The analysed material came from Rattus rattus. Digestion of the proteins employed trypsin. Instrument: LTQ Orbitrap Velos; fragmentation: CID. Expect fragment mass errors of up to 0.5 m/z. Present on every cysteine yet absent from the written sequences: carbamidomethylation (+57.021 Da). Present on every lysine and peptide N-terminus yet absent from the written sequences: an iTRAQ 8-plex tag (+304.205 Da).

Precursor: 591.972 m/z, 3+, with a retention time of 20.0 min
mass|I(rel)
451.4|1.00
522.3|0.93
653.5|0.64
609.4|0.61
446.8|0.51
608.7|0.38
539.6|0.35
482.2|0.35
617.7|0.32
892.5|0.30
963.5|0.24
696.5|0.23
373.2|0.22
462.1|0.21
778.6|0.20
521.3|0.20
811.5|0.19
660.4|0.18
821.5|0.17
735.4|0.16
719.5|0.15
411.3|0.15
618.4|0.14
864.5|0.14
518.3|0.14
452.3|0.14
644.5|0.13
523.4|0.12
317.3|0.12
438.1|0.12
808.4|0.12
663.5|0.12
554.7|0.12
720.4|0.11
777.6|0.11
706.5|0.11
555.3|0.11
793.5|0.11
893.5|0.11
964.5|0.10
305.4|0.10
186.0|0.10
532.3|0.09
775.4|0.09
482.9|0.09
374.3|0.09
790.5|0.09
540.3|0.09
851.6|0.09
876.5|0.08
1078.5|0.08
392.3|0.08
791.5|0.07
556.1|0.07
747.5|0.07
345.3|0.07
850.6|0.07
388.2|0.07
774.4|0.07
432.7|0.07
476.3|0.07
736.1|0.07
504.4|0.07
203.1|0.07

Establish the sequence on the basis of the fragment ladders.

Precursor m/z 591.972 at 3+ works out to 1772.894 Da neutral mass.

The y series goes from the C-terminus, and its starting value is water plus a proton (19.018):
y1 451.4: +432.4 = K(+304.21)
y2 522.3: +70.9 = A
y3 609.4: +87.1 = S
y4 696.5: +87.1 = S
y5 811.5: +115.0 = D
From the last y ion to the intact peptide (MH+): 962.4 = residues left unassigned

From a start of one proton (1.007), the b ions read from the N-terminal end:
b1 392.3: +391.3 = S with the terminal +304.21
b2 521.3: +129.0 = E
b4 706.5: +185.2 = a gap, perhaps A + N, or G + Q
b5 821.5: +115.0 = D
b6 892.5: +71.0 = A
b7 963.5: +71.0 = A
b8 1078.5: +115.0 = D

That gives SE(185.2 Da)DAADSSAK; these steps do not settle the rest.

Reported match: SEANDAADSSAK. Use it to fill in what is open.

AN accounts for the 185.2 gap (calc. 185.080).
Its calculated mass is 1772.900 Da, and the precursor gives 1772.894.

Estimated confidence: 99%
Marked peaks: 451.4 = y1 | 522.3 = y2 | 653.5 = b11-18(2+) | 609.4 = y3 | 446.8 = b6(2+) | 539.6 = b8(2+) | 482.2 = b7(2+) | 617.7 = b10-18(2+) | 892.5 = b6 | 963.5 = b7 | 696.5 = y4 | 521.3 = b2 | 811.5 = y5 | 821.5 = b5 | 864.5 = y6-18 or a6 | 452.3 = y1 13C | 523.4 = y2 13C | 706.5 = b4 | 793.5 = y5-18 or a5 | 893.5 = b6 13C | 964.5 = b7 13C | 305.4 = y3(2+) | 1078.5 = b8 | 392.3 = b1 | 432.7 = y6-18(2+) | 504.4 = y2-18